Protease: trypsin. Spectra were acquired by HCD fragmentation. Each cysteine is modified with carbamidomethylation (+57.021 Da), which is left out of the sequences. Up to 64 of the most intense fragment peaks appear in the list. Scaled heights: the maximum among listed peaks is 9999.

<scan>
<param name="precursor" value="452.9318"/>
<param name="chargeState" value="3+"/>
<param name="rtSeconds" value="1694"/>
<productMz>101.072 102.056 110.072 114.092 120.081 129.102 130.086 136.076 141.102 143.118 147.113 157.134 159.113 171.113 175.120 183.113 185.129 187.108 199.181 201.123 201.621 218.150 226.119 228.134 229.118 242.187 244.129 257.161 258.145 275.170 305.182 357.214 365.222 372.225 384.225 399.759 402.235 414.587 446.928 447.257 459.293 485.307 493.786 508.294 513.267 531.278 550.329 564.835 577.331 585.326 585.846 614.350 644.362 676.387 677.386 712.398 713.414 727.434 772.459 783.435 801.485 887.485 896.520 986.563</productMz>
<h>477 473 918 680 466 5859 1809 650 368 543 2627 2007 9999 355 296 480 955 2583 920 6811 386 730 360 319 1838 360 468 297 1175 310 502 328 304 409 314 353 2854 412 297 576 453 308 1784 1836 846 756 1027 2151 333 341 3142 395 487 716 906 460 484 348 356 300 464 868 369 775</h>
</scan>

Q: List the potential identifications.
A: {"SVALGQDKVALQK": 0.95}

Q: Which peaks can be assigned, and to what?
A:
101.072	Q immonium
129.102	y1-H2O
130.086	y1-NH3
147.113	y1
159.113	a2
187.108	b2
257.161	y2-H2O
258.145	b3
275.170	y2
446.928	prec-H2O^3+
447.257	prec-NH3^3+
459.293	y4
493.786	y9^2+
550.329	y10^2+
577.331	y11-NH3^2+
585.846	y11^2+
801.485	y7
986.563	y9
Probably co-isolated: DLIKDKIEPSAK, 3+, precursor 452.93. Ions: y2 218.150, b2 229.118, y3 305.182, y4 402.235, y5 531.278, b5 585.326, y6 644.362, y7 772.459, y8 887.485